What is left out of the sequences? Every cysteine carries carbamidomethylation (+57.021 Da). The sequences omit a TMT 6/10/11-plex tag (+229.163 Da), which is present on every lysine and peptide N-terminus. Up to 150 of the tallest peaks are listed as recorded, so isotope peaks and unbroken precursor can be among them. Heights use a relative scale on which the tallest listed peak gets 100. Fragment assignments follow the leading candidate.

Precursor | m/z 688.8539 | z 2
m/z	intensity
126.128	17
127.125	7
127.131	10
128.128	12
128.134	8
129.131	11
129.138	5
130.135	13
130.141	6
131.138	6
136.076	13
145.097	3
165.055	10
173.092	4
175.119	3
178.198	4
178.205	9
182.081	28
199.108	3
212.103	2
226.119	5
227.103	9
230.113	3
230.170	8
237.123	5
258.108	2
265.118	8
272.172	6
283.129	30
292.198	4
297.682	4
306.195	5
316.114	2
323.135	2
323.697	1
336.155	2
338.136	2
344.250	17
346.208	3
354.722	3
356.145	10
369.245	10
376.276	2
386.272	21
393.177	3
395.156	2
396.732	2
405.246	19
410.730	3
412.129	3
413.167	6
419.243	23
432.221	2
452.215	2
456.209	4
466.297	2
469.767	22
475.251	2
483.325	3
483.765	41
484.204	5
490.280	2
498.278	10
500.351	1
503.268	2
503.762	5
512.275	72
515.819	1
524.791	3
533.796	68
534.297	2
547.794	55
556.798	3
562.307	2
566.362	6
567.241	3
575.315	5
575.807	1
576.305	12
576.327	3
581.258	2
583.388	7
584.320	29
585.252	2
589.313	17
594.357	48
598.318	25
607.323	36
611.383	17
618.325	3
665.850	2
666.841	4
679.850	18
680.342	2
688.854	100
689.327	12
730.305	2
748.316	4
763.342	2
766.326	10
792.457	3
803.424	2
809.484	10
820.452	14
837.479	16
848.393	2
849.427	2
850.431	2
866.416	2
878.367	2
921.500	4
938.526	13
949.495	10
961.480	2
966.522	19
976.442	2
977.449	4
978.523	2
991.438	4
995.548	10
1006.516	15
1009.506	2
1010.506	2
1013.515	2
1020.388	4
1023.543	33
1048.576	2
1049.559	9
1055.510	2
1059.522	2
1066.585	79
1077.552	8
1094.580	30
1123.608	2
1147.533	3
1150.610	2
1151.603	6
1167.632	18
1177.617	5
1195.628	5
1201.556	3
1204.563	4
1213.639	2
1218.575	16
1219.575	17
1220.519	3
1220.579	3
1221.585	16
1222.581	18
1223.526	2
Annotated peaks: 126.128: reporter; 127.125: reporter; 127.131: reporter; 128.128: reporter; 128.134: reporter; 129.131: reporter; 129.138: reporter; 130.135: reporter; 130.141: reporter; 131.138: reporter; 136.076: imm(Y); 145.097: AT-CO internal; 173.092: AT internal; 182.081: y1; 199.108: PE-CO internal; 212.103: GAT-H2O internal; 226.119: PQ internal; 227.103: PE internal; 230.113: GAT internal; 230.170: whole tag; 258.108: EGA internal; 265.118: y2-H2O; 283.129: y2; 316.114: EEG internal; 336.155: y3-H2O; 338.136: PEE-H2O internal; 356.145: PEE internal; 386.272: b1; 393.177: y4-H2O; 410.730: b5-NH3(2+); 413.167: PEEG internal; 419.243: b5(2+); 452.215: PQPE internal; 466.297: b2-NH3; 475.251: b6-NH3(2+); 483.325: b2; 483.765: b6(2+); 484.204: QPEE internal; 503.268: b7-H2O(2+); 503.762: b7-NH3(2+); 512.275: b7(2+); 547.794: b8(2+); 581.258: PQPEE internal; 583.388: a3; 585.252: PEEGAT internal; 589.313: b9-H2O(2+); 594.357: b3-NH3; 598.318: b9(2+); 611.383: b3; 679.850: prec-H2O(2+); 680.342: prec-NH3(2+); 688.854: prec(2+); 748.316: y7-H2O; 766.326: y7; 809.484: a5; 820.452: b5-NH3; 837.479: b5; 938.526: a6; 949.495: b6-NH3; 966.522: b6; 991.438: y9; 995.548: a7; 1006.516: b7-NH3; 1023.543: b7; 1066.585: a8; 1077.552: b8-NH3; 1094.580: b8; 1167.632: a9; 1177.617: b9-H2O; 1195.628: b9
Peptide: RPQPEEGATY
Posterior probability: 99%
PTMs: only the fixed ones; Molecular formula: C57[13C]4H94N15[15N]O20; Theoretical neutral mass: 1375.6935 Da; Precursor mass error: -0.2 ppm; Share of listed intensity explained: 67%; Cleavages seen: 8 of 9; Source protein: Cytosolic 10-formyltetrahydrofolate dehydrogenase (Aldh1l1, Q8R0Y6); Residues: 191-200; Organism: Mus musculus; Measured neutral mass: 1375.693 Da; Termini: one end was not made by the enzyme; Residues whose order the peaks leave open: P4-E5

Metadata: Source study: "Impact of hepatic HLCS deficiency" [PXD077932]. The sample derives from Mus musculus. The sample: run type: fraction series; material: liver; genotype: Hlcs floxed; time: 24 h fasted; tmt mix: eGFP-injected control and iCre-injected Hlcs liver knockout; fraction: 13. The sample was digested using trypsin. The mass spectrometer used was Orbitrap Fusion Lumos, with HCD as the fragmentation method.